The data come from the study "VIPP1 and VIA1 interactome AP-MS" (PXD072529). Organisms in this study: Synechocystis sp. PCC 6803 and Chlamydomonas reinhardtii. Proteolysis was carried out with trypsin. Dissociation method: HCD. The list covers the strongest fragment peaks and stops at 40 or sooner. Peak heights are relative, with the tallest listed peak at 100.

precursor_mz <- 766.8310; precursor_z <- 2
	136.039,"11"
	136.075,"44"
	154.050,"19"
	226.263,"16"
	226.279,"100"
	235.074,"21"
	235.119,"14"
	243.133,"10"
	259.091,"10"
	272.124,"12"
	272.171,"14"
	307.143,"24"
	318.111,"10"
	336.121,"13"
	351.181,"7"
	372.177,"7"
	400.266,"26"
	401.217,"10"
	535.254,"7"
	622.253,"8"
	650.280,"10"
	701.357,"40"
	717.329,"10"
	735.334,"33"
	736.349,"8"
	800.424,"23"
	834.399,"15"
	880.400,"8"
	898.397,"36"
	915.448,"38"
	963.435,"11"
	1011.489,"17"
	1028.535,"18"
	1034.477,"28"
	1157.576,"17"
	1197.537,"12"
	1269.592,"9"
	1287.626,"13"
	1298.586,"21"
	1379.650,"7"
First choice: SM[Oxidation]TYAEALDEVC[Carbamidomethyl]K (confidence 99%)
Formula: C63H101N15O25S2
Mass error: -3.9 ppm
Intensity explained: 30%
Bonds covered: 8 of 12
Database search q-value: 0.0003
Species: Chlamydomonas reinhardtii
Neutral mass: 1531.647 Da
Peak annotations: 136.075 Y immonium, 1034.477 y9+, 307.143 y2+, 235.074 b2+, 1298.586 y11+, 834.399 y7+, 336.121 b3+, 1197.537 y10+, 272.124 b3-CH4SO+, 963.435 y8+, 650.280 y5+, 318.111 b3-H2O+, 535.254 y4+